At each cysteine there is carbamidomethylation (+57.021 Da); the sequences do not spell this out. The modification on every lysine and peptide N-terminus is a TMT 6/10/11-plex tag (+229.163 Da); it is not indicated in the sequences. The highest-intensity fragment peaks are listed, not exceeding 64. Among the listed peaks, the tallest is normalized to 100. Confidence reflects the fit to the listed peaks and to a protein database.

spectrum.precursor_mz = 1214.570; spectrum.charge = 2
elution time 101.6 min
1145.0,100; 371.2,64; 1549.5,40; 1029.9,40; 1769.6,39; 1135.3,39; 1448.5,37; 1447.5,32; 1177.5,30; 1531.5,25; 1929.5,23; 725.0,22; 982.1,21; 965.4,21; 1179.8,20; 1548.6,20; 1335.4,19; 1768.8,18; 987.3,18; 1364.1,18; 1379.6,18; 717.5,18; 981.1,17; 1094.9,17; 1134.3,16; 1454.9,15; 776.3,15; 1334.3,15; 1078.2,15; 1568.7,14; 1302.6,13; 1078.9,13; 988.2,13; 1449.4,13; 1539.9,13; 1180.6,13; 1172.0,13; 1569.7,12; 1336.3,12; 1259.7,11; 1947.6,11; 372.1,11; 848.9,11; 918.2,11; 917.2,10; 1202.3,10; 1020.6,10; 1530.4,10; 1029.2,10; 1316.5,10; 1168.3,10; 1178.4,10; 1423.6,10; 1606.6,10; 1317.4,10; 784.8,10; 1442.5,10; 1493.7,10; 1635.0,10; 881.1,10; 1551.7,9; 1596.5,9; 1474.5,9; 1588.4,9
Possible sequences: {"HGGEDYVFSLLTGYCEPPTG": 0.99}
Mods: only the fixed ones | Formula: C106[13C]4H159N24[15N]O35S | Matched intensity: 27% | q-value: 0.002 | From protein: Cytochrome c1, heme protein, mitochondrial (Cyc1, Q9D0M3) | Cleavage: one end was not made by the enzyme | Residues whose order the peaks leave open: H1-G3, E4-D5, Y6-V7, S9-L10, G13-Y14, C15-E16, P17-G20
Annotated peaks: y4 (371.2), y9 (981.1), y17 (1947.6), b5 (725.0), b7 (987.3), b8 (1134.3), b10 (1334.3), b11 (1447.5), b12 (1548.6), b14 (1768.8), b16 2+ (1029.9), b10-H2O (1316.5), y4 isotope (372.1), b7 isotope (988.2), b10-H2O isotope (1317.4)

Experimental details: The biological material was derived from Mus musculus. Digestion protease: trypsin. How were the ions fragmented? By CID. The fragment scans are low resolution (about ±0.5 m/z).